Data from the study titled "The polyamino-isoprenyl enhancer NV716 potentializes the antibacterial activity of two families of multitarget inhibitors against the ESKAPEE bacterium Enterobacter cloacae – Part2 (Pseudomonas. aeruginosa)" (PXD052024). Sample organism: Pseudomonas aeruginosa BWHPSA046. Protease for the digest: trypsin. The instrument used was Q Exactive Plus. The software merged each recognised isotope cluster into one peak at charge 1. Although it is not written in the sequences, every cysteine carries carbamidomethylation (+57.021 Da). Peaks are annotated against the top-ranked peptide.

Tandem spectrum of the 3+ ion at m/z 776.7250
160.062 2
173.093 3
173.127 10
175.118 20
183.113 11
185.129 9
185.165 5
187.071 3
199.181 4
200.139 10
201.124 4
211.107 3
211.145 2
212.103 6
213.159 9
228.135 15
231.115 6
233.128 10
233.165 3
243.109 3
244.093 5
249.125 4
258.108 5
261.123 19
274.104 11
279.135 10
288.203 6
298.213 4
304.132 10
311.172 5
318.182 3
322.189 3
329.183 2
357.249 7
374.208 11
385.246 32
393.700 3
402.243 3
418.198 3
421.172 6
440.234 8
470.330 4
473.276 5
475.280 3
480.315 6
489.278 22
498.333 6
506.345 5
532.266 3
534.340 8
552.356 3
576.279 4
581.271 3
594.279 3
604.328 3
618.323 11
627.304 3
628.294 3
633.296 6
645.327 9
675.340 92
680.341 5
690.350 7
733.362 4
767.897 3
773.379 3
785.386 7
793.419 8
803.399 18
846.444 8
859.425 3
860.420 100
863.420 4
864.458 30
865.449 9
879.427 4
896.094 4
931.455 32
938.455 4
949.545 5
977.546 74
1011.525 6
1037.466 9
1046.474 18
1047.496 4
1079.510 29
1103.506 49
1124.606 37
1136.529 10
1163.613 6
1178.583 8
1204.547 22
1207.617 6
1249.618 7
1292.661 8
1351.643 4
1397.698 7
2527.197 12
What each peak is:
175.118,y(1) +R
288.203,y(2) +I
402.243,y(3) +N
489.278,y(4) +S
618.323,y(5) +E
675.340,y(6) +G
803.399,y(7) +Q
860.420,y(8) +G
931.455,y(9) +A
1046.474,y(10) +D
1103.506,y(11) +G
1204.547,y(12) +T
185.129,b(2) +IA
298.213,b(3) +L
534.340,b(5) +VH
793.419,b(8) +N(+0.98)GS
864.458,b(9) +A
977.546,b(10) +L
1124.606,b(11) +F
1397.698,b(14) +TGD
785.386,y(7)-H2O
846.444,b(9)-H2O
604.328,b(12)-H2O++
690.350,b(14)-H2O++
506.345,a(5)
949.545,a(10)
185.165,internal LV-CO
187.071,internal DA
200.139,internal NI-CO
213.159,internal LV
228.135,internal NI
243.109,internal GQG
244.093,internal GDA
249.125,internal FT
274.104,internal TGD
329.183,internal GSAL
421.172,internal FTGD
Top candidate: IALVHN(+0.98)GSALFTGDAGQGESNIR [95%]
Modifications: deamidation on N6
Calculated monoisotopic mass: 2327.1506 Da
Explained intensity: 63%
Cleavages seen: 18 of 22
Taxon: Pseudomonas aeruginosa
Observed mass: 2327.153 Da
Residues the ladder does not order: I1-A2, V4-H5, N6-S8